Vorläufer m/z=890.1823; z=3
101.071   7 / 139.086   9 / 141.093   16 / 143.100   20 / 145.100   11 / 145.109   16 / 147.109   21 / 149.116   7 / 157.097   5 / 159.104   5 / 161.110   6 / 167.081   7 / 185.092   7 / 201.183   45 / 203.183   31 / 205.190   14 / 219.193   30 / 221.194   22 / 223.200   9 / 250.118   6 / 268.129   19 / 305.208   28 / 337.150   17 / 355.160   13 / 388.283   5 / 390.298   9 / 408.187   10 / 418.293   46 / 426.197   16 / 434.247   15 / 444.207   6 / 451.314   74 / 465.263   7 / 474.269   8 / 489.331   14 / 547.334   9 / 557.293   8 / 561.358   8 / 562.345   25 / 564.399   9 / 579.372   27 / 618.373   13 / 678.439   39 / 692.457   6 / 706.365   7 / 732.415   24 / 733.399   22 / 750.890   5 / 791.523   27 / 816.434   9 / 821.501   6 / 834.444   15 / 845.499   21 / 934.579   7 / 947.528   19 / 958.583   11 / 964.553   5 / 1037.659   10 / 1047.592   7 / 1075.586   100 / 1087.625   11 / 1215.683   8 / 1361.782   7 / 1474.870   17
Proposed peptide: [+304.2054]-ELGETLQPSTSALFVLVQK[+304.2054] (0.99)
Calculated mass: 2667.5308 Da | Precursor error: -2.2 ppm | Matched intensity: 42% | Bonds covered: 11 of 18 | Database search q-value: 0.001 | Protein match: Membrane protein of uknown function UCP014873 (MAE_59180, B0JJ32) | Position in protein: 106-124 | Precursor neutral mass: 2667.525 Da
Fragment matches:
  101.071 imm Q
  305.208 cleaved tag
  434.247 b1
  444.207 PSTSA internal
  451.314 y1
  547.334 b2
  561.358 y2-H2O
  562.345 y2-NH3
  579.372 y2
  678.439 y3
  733.399 b4
  791.523 y4
  816.434 b5-H2O
  834.444 b5
  947.528 b6
  1037.659 y6
  1047.592 a7
  1075.586 b7

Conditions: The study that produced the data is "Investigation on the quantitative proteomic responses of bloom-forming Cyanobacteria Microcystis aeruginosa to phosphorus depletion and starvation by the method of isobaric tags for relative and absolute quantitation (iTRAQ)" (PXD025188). Sample organism: Microcystis aeruginosa. The proteins underwent trypsin digestion. Spectra were acquired by HCD fragmentation; the instrument was Q Exactive HF.